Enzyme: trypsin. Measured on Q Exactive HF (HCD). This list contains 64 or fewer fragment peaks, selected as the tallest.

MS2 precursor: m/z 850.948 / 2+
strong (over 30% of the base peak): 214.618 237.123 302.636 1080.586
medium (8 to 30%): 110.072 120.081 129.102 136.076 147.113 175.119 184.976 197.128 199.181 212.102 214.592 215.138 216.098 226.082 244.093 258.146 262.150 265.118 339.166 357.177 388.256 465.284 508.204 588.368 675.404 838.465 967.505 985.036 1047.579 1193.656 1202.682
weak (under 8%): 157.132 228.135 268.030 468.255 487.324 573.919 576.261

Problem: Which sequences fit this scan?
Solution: TYNELLEYSTVLQK
Estimated confidence: confident

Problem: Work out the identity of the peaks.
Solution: y1-18 129.102; immonium Y 136.076; y1 147.113; a2 237.123; y2-17 258.146; b2 265.118; int(NEL-18) 339.166; int(NEL) 357.177; y3 388.256; y4 487.324; b4 508.204; y5 588.368; y6 675.404; y7 838.465; y8 967.505; y9 1080.586; y10 1193.656